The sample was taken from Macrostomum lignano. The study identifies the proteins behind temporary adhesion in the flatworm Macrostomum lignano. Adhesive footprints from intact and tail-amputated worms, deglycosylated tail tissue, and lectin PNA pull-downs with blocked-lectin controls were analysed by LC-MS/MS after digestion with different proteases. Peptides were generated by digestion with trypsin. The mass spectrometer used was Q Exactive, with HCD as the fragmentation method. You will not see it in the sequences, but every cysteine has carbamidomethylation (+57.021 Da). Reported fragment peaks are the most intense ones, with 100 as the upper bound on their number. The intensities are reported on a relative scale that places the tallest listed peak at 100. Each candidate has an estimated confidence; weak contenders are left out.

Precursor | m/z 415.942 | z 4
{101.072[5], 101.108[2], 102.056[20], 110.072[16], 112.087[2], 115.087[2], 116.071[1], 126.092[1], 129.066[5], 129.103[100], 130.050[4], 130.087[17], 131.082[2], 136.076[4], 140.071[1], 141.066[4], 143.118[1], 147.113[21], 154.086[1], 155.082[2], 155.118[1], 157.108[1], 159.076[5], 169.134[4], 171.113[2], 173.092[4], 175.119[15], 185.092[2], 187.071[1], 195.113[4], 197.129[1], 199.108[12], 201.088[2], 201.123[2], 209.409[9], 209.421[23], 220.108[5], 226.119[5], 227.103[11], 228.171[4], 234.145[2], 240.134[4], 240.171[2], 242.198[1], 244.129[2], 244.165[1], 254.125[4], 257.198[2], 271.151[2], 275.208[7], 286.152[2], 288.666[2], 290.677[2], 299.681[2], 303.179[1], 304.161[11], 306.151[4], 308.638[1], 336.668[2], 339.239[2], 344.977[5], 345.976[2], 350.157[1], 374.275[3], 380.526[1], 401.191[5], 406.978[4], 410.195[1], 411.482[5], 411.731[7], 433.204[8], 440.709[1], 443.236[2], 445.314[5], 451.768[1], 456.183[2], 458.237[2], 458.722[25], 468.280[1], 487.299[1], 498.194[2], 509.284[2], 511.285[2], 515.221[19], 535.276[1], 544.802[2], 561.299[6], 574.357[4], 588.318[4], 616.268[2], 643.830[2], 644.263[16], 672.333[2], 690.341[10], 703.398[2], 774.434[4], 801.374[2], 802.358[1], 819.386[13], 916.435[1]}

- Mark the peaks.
  175.119 -> y(1)+; 304.161 -> y(2)+; 433.204 -> y(3)+; 561.299 -> y(4)+; 690.341 -> y(5)+; 819.386 -> y(6)+; 410.195 -> y(6)++; 916.435 -> y(7)+; 458.722 -> y(7)++; 306.151 -> y(7)+++; 271.151 -> b(2)+; 515.221 -> b(4)+; 644.263 -> b(5)+; 157.108 -> y(1)-H2O+; 286.152 -> y(2)-H2O+; 672.333 -> y(5)-H2O+; 336.668 -> y(5)-H2O++; 801.374 -> y(6)-H2O+; 802.358 -> y(6)-NH3+; 401.191 -> y(6)-H2O++; 254.125 -> b(2)-NH3+; 498.194 -> b(4)-NH3+; 616.268 -> a(5)+; 101.108 -> immonium K; 102.056 -> immonium E; 112.087 -> immonium R-NH3

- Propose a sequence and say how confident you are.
  NREDETPEEKEER (very strong, 99%)

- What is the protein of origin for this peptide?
  FERM domain-containing protein (BOX15_Mlig007165g1, A0A267DQC6), residues 67 to 79 (not unique: other genes encoding it, 3).